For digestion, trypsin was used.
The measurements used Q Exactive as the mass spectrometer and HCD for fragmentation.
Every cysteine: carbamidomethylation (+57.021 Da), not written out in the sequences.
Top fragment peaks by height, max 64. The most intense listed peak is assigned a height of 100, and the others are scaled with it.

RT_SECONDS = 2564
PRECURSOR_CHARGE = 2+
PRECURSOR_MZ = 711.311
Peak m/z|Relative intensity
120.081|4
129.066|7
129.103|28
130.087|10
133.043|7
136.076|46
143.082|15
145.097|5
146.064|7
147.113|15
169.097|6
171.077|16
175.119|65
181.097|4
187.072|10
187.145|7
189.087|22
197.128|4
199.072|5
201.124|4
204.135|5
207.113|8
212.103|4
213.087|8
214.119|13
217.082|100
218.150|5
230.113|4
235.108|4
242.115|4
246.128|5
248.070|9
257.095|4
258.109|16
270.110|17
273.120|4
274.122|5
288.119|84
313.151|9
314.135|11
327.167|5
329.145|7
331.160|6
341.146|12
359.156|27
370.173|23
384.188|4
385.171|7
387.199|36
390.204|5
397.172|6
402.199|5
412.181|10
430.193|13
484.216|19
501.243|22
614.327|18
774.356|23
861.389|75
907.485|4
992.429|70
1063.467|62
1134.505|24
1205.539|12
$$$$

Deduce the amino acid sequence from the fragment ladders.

Precursor (2+) at m/z 711.311: neutral mass 1420.607 Da.

y series, read from the C-terminus, beginning at water plus a proton (19.018):
y1 175.119: +156.101 = R
y3 387.199: +212.080 = a gap (could be D + P, in either order)
y4 501.243: +114.044 = N
y5 614.327: +113.084 = L/I
y6 774.356: +160.029 = C(+57.02)
y7 861.389: +87.033 = S
y8 992.429: +131.040 = M
y9 1063.467: +71.038 = A
y10 1134.505: +71.038 = A
y11 1205.539: +71.034 = A
Step from the final y ion to the whole peptide (MH+): 216.08 = a gap (could be D + T, or E + S, in either order)

b ladder, read from the N-terminal end, beginning with a proton (1.007):
b2 217.082: +216.075 = a gap (could be D + T, or E + S, in either order)
b3 288.119: +71.037 = A
b4 359.156: +71.037 = A
b5 430.193: +71.037 = A

Result: [216.075]AAAMSCLN[212.080]R, incomplete where a mass is shown. Each L may be isoleucine.

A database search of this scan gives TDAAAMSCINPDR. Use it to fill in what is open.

TD accounts for the 216.075 gap (calc. 216.075).
PD accounts for the 212.080 gap (calc. 212.080).
The whole peptide comes to 1420.607 Da, against 1420.607 measured.

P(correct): 99%
Fragment assignments: immonium C(cam) = 133.043, AA internal = 143.082, y1+ = 175.119, DA internal = 187.072, a2+ = 189.087, b2-H2O+ = 199.072, NP internal = 212.103, PD internal = 213.087, AAA internal = 214.119, b2+ = 217.082, CI-CO internal = 246.128, SC internal = 248.070, DAA internal = 258.109, b3-H2O+ = 270.110, y2-NH3+ = 273.120, CI internal = 274.122, b3+ = 288.119, DAAA internal = 329.145, a4+ = 331.160, b4-H2O+ = 341.146, b4+ = 359.156, y3-NH3+ = 370.173, y3+ = 387.199, a5+ = 402.199, b5-H2O+ = 412.181, b5+ = 430.193, y4-NH3+ = 484.216, y4+ = 501.243, y5+ = 614.327, y6+ = 774.356, y7+ = 861.389, y8+ = 992.429, y9+ = 1063.467, y10+ = 1134.505, y11+ = 1205.539